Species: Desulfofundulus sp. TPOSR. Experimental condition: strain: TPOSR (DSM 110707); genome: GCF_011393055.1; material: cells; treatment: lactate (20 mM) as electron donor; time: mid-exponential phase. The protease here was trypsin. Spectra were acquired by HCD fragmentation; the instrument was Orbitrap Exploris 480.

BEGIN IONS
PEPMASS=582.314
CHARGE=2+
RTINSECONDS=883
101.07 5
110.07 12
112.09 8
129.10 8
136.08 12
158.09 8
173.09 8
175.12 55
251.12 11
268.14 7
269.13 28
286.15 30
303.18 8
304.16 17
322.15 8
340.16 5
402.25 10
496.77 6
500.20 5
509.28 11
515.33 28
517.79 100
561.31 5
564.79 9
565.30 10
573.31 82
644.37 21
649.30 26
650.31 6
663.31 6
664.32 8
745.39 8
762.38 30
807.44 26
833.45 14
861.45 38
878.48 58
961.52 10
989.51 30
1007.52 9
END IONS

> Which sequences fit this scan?
1) ERAYELVQR: 99%

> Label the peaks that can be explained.
101.07	imm Q
112.09	imm R-17
136.08	imm Y
158.09	y1-17
175.12	y1
268.14	b2-18
269.13	b2-17
286.15	b2
303.18	y2
340.16	b3-17
402.25	y3
509.28	y8-17^2+
515.33	y4
517.79	y8^2+
573.31	p-18^2+
644.37	y5
649.30	b5
762.38	b6
807.44	y6
833.45	a7
861.45	b7
878.48	y7
961.52	a8
989.51	b8

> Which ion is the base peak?
The ion y8^2+ accounts for m/z 517.79: the last 8 residues (RAYELVQR), charge 2+.

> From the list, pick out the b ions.
b2, b5, b6, b7 and b8.

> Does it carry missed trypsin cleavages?
1, located after R2.